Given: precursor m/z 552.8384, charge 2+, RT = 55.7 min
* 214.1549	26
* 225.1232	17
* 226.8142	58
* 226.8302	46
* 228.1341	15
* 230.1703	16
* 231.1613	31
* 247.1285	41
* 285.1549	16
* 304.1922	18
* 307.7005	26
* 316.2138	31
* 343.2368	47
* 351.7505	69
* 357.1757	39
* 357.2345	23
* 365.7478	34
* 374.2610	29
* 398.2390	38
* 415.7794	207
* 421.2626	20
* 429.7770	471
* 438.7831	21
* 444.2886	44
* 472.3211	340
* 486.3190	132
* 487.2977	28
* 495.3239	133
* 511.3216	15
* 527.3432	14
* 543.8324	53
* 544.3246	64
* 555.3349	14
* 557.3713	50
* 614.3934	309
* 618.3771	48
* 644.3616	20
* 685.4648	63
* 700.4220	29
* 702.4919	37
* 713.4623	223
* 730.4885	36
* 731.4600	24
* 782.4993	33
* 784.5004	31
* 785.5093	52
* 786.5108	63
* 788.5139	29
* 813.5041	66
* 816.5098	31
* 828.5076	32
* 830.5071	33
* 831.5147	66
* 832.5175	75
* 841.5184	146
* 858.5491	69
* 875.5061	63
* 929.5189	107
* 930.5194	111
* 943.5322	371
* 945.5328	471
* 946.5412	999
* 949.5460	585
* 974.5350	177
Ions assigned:
247.13  y2+ +LD
644.36  y6+
730.49  b4+
365.75  b4++
858.55  b5+ +Q
429.78  b5++
486.32  b6++ +L
357.18  y3-H2O+
557.37  b2-NH3+
614.39  b3-NH3+
713.46  b4-NH3+
357.23  b4-NH3++
841.52  b5-NH3+
421.26  b5-NH3++
702.49  a4+
543.83  p-H2O++
544.32  p-NH3++
285.15  int GVQ
398.24  int LGVQ
Proposed sequence: (tmtpro)-RLGVQLD, probability 85%
Modifications: a TMTpro tag on the N-terminus | Chemical formula: C42[13C]7H86N12[15N]2O14 | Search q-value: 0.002 | Precursor neutral mass: 1103.662 Da

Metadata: The peptides result from digestion with trypsin. MS used: Orbitrap Fusion Lumos.